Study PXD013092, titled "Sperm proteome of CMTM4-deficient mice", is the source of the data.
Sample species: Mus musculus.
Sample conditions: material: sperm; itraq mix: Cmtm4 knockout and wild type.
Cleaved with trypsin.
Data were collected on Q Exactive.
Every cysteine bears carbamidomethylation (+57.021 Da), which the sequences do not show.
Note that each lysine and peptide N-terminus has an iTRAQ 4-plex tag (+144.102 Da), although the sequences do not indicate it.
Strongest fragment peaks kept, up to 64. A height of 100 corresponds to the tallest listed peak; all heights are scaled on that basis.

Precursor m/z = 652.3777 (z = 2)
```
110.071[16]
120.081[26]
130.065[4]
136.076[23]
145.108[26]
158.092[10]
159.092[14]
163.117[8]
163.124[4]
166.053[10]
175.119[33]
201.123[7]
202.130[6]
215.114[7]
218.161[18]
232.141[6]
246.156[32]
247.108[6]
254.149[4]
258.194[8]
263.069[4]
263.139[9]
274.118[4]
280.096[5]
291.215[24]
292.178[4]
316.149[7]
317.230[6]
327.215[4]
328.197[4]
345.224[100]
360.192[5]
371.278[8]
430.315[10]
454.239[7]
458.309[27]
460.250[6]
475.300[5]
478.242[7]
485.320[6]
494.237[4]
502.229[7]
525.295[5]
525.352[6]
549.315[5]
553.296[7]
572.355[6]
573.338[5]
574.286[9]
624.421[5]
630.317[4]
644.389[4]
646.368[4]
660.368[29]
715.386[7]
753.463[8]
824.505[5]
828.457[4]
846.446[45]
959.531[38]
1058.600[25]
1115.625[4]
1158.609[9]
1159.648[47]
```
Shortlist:
#1 TVLWSLDIGR (99%)
Modified residues: only the fixed ones
Chemical formula: C57[13C]3H98N15[15N]O16
Precursor mass error: -0.7 ppm
Intensity explained: 59%
Cleavages seen: 9 of 9
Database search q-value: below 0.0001
Protein match: Cilia and flagella-associated protein 47 (Cfap47, A0A0G2JEB6)
Protein positions: 1213-1222
Peak assignments: y1 at 175.119, y2 at 232.141, y4 at 460.250, y5 at 573.338, y6 at 660.368, y7 at 846.446, y9 at 1058.600, b1 at 246.156, b2 at 345.224, b3 at 458.309, b4 at 644.389, b7 at 959.531, y1-NH3 at 158.092, y2-NH3 at 215.114, y3-NH3 at 328.197, b2-H2O at 327.215, a1 at 218.161, a2 at 317.230, a3 at 430.315, int SL at 201.123, int WS at 274.118, int SLD at 316.149, int WSLD at 502.229, imm W at 159.092, whole tag at 145.108